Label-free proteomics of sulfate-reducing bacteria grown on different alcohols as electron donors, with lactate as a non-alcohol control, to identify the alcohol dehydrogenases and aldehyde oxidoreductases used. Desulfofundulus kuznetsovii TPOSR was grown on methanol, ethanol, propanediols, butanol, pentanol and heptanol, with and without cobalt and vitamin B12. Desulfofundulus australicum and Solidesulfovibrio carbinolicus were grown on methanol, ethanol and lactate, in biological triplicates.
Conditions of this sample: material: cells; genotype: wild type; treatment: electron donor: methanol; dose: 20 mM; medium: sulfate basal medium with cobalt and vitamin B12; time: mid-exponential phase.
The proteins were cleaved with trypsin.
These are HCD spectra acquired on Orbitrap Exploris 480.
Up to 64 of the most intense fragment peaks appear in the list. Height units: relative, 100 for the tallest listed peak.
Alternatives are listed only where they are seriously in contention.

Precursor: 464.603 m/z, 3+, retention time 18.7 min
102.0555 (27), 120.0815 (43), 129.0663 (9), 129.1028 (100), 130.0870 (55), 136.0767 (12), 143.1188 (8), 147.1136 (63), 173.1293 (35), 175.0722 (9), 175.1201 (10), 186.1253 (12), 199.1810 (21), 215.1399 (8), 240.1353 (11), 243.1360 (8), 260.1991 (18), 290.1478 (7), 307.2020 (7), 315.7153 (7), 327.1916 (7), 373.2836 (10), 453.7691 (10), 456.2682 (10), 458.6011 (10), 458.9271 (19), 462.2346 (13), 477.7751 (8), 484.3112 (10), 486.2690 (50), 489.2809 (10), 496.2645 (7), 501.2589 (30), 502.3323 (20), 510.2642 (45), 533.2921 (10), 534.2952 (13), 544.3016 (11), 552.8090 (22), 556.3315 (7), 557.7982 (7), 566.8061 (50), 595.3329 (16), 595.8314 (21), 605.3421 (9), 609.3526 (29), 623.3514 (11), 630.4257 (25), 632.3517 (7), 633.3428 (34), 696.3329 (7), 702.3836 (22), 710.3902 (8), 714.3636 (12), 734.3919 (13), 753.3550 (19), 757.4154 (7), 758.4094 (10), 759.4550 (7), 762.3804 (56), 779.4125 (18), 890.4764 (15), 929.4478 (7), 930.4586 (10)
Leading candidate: VRTEFEKELIK [0.99]
Modifications: none
Intensity explained: 63%
Bonds covered: 7 of 10
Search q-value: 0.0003
From protein: Efflux transporter periplasmic adaptor subunit (C3Y92_12565, A0A4P6HLE2)
Protein positions: 188-198
Peak identities:
imm E	102.0555
imm F	120.0815
y1-H2O	129.1028
y1-NH3	130.0870
y1	147.1136
internal EL-CO	215.1399
internal EL	243.1360
y2	260.1991
y5-NH3++	307.2020
y5++	315.7153
y3	373.2836
y7++	453.7691
parent-H2O+++	458.6011
parent-NH3+++	458.9271
y4-H2O	484.3112
b4	486.2690
b8-H2O++	501.2589
y4	502.3323
b8++	510.2642
b9-H2O++	557.7982
b9++	566.8061
a5	605.3421
b10++	623.3514
y5	630.4257
b5	633.3428
a6	734.3919
y6	759.4550
b6	762.3804
b7	890.4764